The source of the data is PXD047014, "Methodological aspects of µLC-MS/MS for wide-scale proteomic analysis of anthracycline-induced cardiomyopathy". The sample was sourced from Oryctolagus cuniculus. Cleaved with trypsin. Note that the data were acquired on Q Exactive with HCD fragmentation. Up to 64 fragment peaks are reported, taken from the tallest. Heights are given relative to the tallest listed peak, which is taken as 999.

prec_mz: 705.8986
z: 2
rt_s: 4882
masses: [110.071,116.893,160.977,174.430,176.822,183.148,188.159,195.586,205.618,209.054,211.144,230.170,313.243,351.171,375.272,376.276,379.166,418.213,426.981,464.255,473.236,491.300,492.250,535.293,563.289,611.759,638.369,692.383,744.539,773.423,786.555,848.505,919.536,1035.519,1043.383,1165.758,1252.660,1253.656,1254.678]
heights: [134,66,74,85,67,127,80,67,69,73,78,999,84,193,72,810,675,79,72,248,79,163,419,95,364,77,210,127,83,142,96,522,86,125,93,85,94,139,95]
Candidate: [TMT6plex]-C[Methylthio]IAPIFDK[TMT6plex] (99%)
Formula: C59[13C]8H109N11[15N]2O15S2 | Calculated monoisotopic mass: 1409.7817 Da | Precursor mass error: +0.7 ppm | Bonds covered: 6 of 7 | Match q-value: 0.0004 | From protein: Myopalladin (MYPN, G1SY79) | Protein positions: 1003-1010 | Organism: Oryctolagus cuniculus | Observed mass: 1409.783 Da
Assignments:
183.148: int. PI-CO
211.144: int. PI
230.170: cleaved tag
351.171: a1
376.276: y1
379.166: b1
464.255: a2
473.236: int. PIFD
491.300: y2
492.250: b2
535.293: a3
563.289: b3
638.369: y3
773.423: b5
848.505: y5
919.536: y6
1035.519: b7